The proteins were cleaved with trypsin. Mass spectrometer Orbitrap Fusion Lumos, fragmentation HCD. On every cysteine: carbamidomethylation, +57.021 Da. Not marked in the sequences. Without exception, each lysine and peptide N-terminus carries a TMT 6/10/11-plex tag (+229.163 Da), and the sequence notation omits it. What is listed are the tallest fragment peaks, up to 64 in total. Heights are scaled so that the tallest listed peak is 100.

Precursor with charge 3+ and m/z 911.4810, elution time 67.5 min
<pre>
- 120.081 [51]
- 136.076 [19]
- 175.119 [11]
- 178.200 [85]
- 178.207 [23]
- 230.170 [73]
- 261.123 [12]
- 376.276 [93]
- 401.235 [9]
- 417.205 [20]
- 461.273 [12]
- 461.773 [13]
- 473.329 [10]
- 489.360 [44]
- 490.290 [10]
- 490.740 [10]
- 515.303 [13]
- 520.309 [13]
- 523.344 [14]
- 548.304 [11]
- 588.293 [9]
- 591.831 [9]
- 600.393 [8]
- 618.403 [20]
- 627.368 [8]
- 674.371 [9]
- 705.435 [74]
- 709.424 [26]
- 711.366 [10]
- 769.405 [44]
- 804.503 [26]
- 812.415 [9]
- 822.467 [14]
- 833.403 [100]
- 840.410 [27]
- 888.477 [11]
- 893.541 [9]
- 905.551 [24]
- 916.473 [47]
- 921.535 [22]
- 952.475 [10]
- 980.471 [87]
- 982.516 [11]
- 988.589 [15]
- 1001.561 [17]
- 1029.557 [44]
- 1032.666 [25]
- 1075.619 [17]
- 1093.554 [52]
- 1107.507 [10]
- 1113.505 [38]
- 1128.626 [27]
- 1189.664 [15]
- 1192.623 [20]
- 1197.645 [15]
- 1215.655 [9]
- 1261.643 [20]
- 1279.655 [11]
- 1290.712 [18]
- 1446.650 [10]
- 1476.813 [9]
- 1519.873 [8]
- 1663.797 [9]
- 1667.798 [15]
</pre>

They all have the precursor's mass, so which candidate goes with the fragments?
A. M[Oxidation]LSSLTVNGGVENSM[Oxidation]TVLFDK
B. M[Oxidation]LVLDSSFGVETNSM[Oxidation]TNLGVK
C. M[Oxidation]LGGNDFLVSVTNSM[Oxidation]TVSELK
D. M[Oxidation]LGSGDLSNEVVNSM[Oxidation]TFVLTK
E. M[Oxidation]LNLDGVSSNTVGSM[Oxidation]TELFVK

Candidate C. In terms of matched b and y ions, the counts are 2 for A, 3 for B, 12 for C, 3 for D and 2 for E.

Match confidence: 0.99
Peak identities:
- 120.081: immonium F
- 230.170: cleaved tag
- 376.276: y1
- 489.360: y2
- 490.290: b2
- 600.393: y3-H2O
- 618.403: y3
- 705.435: y4
- 769.405: b6-CH4SO
- 804.503: y5
- 833.403: b6
- 905.551: y6
- 916.473: b7-CH4SO
- 952.475: a7
- 980.471: b7
- 988.589: y7-CH4SO
- 1029.557: b8-CH4SO
- 1075.619: y8-CH4SO
- 1093.554: b8
- 1128.626: b9-CH4SO
- 1189.664: y9-CH4SO
- 1192.623: b9
- 1215.655: b10-CH4SO
- 1261.643: b10-H2O
- 1279.655: b10
- 1290.712: y10-CH4SO
- 1476.813: y12-CH4SO